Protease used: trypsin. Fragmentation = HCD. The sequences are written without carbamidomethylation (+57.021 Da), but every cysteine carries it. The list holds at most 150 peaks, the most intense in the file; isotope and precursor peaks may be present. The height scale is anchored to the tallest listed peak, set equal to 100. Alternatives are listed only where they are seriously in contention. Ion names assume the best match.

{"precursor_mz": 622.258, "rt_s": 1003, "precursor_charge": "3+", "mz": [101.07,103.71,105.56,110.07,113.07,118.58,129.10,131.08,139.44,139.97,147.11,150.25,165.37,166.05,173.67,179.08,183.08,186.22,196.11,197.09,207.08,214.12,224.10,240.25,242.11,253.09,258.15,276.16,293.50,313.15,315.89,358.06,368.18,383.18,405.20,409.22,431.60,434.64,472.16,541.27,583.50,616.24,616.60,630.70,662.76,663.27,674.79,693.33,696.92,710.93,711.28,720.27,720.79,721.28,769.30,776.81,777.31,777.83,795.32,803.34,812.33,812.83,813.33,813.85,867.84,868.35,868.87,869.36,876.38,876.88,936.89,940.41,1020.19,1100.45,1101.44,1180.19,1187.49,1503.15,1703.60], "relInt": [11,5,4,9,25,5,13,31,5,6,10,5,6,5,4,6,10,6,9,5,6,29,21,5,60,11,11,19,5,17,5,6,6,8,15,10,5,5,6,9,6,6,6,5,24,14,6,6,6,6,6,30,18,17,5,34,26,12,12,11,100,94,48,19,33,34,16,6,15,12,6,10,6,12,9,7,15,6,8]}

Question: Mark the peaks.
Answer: 147.11 [y1], 276.16 [y2], 405.20 [y3], 693.33 [y5], 940.41 [y7], 662.76 [y10²⁺], 720.27 [y11²⁺], 776.81 [y12²⁺], 812.33 [y13²⁺], 242.11 [b2], 313.15 [b3], 541.27 [b5], 383.18 [b7²⁺], 795.32 [b13²⁺], 129.10 [y1-H2O], 258.15 [y2-H2O], 803.34 [y13-H2O²⁺], 867.84 [y14-NH3²⁺], 224.10 [b2-H2O], 214.12 [a2], 253.09 [internal DH], 472.16 [internal HSCS], 101.07 [imm(Q)], 110.07 [imm(H)], 777.31 [y12²⁺ iso1], 812.83 [y13²⁺ iso1], 813.33 [y13²⁺ iso2], 868.35 [y14-NH3²⁺ iso1]

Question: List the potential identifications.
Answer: (ac)-AQALDHSCSCCKEEK
Conf.: very high, 99%

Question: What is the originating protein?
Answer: Mucin-2 (MUC2, Q02817), residues 5222 to 5236.

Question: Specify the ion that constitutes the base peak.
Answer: m/z 812.33 is labelled y13²⁺, which refers to the last 13 residues (ALDHSCSCCKEEK), charge 2+.